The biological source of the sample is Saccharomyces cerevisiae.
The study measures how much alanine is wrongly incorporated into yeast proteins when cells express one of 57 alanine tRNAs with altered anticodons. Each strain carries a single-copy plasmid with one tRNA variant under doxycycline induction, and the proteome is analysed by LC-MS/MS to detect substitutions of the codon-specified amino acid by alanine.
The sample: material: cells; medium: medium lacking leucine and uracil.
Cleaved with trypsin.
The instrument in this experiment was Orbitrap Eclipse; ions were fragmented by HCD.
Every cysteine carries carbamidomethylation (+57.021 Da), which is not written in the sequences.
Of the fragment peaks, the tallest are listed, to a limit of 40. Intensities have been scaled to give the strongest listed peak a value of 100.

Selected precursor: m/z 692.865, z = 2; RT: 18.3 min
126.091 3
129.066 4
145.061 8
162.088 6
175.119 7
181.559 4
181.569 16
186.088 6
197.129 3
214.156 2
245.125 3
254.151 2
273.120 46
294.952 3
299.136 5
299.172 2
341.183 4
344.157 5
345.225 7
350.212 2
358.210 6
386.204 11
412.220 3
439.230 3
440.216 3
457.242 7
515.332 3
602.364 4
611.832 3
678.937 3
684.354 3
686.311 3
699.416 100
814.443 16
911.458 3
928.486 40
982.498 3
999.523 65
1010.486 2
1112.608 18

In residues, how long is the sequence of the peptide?
12 residues.

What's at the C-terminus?
R, that is, arginine.

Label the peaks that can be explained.
175.119 y1 | 345.225 y2 | 515.332 y3 | 602.364 y4 | 699.416 y5 | 814.443 y6 | 928.486 y7 | 999.523 y8 | 1112.608 y9 | 145.061 b2 | 273.120 b3 | 386.204 b4 | 457.242 b5 | 686.311 b7 | 911.458 y7-17 | 982.498 y8-17 | 611.832 y10-18^2 | 439.230 b5-18 | 440.216 b5-17 | 245.125 a3 | 358.210 a4 | 684.354 prec-17^2 | 186.088 internal GQ | 299.172 internal GQI | 126.091 imm. K(ac)-17

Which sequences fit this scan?
SGQIANDPSK[+42.0106]K[+42.0106]R, strong

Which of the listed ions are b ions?
b2, b3, b4, b5 and b7.

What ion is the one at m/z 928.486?
The ion y7 accounts for m/z 928.486: the last 7 residues (NDPSKKR), charge 1+.